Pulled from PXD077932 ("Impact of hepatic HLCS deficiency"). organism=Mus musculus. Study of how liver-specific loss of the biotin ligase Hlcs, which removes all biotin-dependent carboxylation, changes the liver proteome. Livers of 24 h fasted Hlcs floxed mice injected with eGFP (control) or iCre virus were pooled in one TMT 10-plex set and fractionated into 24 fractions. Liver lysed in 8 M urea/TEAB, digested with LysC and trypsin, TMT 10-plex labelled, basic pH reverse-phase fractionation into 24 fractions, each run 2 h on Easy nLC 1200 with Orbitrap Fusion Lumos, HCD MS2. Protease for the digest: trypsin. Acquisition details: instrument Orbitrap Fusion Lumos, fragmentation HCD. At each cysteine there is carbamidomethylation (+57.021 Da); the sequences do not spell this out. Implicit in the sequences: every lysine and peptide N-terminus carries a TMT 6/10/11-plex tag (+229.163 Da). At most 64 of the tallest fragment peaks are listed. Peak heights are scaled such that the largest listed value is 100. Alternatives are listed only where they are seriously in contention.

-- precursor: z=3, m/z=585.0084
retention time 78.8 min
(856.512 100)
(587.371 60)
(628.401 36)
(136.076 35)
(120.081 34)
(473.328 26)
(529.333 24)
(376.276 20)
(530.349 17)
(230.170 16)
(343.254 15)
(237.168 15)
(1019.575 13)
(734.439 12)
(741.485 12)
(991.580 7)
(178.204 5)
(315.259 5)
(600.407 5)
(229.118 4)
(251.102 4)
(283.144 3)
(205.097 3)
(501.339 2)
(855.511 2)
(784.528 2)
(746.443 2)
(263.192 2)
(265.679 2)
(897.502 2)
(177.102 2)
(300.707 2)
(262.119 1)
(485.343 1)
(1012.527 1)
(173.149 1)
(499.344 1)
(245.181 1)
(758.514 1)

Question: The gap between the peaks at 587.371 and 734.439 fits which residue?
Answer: The gap is 147.068, which matches phenylalanine (F), residue mass 147.068.

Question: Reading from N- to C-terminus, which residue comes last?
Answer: K (lysine).

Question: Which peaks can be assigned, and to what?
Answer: 856.512 [b(5)]; 587.371 [y(4)]; 628.401 [b(3)]; 136.076 [Y immonium]; 120.081 [F immonium]; 473.328 [y(2)]; 529.333 [b(2)]; 376.276 [y(1)]; 530.349 [y(3)]; 230.170 [cleaved tag]; 343.254 [b(1)]; 237.168 [y(2)^2]; 1019.575 [b(6)]; 734.439 [y(5)]; 741.485 [b(4)]; 991.580 [a(6)]; 315.259 [a(1)]; 600.407 [a(3)]; 229.118 [internal-LD]; 205.097 [internal-FG]; 501.339 [a(2)]; 265.679 [y(3)^2]; 897.502 [y(6)]; 177.102 [internal-FG-CO]; 262.119 [internal-FGG]; 1012.527 [y(7)]

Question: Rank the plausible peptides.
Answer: IWVLDYFGGPK
Match confidence: 99%
Alternative assignments: none found

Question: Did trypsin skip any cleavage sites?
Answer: No site was missed.

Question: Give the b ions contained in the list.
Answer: b1, b2, b3, b4, b5 and b6.

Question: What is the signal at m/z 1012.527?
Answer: Identity of m/z 1012.527: y(7) - the last 7 residues (DYFGGPK), charge 1+.